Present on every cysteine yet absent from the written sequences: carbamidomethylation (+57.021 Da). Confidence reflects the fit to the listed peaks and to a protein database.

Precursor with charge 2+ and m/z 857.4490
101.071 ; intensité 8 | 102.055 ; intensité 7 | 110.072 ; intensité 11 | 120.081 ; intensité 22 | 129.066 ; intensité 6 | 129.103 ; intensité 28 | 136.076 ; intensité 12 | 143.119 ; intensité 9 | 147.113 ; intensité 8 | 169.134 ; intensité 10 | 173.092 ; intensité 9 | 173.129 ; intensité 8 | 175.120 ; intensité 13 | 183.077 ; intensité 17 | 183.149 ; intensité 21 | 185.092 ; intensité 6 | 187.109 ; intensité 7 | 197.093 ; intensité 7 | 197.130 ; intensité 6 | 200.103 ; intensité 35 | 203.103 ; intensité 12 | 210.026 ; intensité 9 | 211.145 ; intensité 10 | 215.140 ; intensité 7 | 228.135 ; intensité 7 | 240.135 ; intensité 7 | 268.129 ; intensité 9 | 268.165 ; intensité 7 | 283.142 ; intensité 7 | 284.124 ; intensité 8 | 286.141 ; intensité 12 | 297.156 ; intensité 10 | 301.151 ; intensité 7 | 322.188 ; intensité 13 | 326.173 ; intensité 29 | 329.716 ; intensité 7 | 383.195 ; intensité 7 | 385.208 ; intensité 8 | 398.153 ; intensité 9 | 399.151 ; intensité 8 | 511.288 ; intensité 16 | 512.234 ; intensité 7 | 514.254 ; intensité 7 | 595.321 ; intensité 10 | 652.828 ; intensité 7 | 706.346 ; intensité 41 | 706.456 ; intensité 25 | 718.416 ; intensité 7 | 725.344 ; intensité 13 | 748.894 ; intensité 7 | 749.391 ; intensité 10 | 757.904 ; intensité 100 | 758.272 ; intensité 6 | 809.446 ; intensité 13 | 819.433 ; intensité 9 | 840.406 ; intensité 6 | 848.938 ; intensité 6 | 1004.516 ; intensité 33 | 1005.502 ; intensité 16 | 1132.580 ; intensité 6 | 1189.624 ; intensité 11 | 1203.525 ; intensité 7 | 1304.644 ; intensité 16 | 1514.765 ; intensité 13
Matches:
1) AQPIDGKGQIPASEFR - 99%
Theoretical neutral mass: 1712.8846 Da
Intensity explained: 57%
Backbone bonds with an ion: 9 of 15
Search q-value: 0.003
From protein: ATP synthase subunit alpha, chloroplastic (atpA, P06283)
Protein's organism: Marchantia polymorpha
Cleavage: one end was not made by the enzyme
Stretches of unproven order: A1-Q2, G6-K7, G8-Q9, P11-E14
Peak assignments: 757.904 -> y14^2+; 706.346 -> y6; 200.103 -> b2; 1004.516 -> y9; 326.173 -> PID internal; 120.081 -> immonium F; 183.149 -> PI-28 internal; 183.077 -> b2-17; 511.288 -> PIDGK internal; 1304.644 -> y12; 175.120 -> y1; 322.188 -> y2; 286.141 -> IDG internal; 1189.624 -> y11; 595.321 -> y11^2+; 749.391 -> b8-18; 297.156 -> b3; 211.145 -> PI internal; 819.433 -> y7; 101.071 -> immonium Q; 652.828 -> y12^2+; 383.195 -> PIDG internal; 748.894 -> y14-18^2+; 301.151 -> DGK internal; 102.055 -> immonium E; 848.938 -> precursor-17^2+

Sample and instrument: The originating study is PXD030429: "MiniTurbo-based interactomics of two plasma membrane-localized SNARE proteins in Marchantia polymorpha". This one is from Marchantia polymorpha. The proteins were cleaved with trypsin. Which instrument and fragmentation? Q Exactive and HCD.